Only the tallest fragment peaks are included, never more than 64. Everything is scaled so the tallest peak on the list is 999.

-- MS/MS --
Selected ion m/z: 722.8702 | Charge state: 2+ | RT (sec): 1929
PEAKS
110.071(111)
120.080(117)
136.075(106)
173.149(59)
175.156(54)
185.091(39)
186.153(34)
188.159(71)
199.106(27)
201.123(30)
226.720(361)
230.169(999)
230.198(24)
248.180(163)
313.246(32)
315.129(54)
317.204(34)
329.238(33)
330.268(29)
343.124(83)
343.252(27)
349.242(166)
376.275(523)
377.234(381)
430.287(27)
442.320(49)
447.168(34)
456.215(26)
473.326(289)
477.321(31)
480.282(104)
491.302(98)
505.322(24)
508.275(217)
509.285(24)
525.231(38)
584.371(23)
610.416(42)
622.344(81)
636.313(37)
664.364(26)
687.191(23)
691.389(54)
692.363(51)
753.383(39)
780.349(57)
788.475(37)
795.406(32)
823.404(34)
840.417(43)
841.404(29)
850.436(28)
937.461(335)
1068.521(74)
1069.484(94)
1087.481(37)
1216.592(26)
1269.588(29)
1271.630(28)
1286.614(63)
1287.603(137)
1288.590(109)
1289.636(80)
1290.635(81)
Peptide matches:
- [TMT6plex]-FMPSMMDK[TMT6plex] - 99%
Modified residues: a TMT 6/10/11-plex tag on the N-terminus and a TMT 6/10/11-plex tag on K8 | Elemental formula: C58[13C]8H107N11[15N]2O16S3 | Calculated monoisotopic mass: 1443.7330 Da | Precursor error: -4.9 ppm | Bond coverage: 7 of 7 | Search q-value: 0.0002 | Neutral mass: 1443.726 Da | Residues whose order the peaks leave open: none
Marked peaks: {"120.080": "imm F", "230.169": "tag ion", "349.242": "a1", "376.275": "y1", "377.234": "b1", "447.168": "internal MPSM", "480.282": "a2", "491.302": "y2", "508.275": "b2", "509.285": "b2 iso1", "622.344": "y3", "664.364": "a4", "692.363": "b4", "753.383": "y4", "795.406": "a5", "823.404": "b5", "840.417": "y5", "937.461": "y6", "1068.521": "y7", "1069.484": "b7"}

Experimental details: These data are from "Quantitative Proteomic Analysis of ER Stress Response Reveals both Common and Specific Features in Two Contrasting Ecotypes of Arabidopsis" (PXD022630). The sample under study is from Arabidopsis thaliana. Recorded for this sample: material: whole seedlings. Enzymatic digestion was performed using trypsin. The peptide ions were fragmented by HCD; the mass spectrometer was Q Exactive.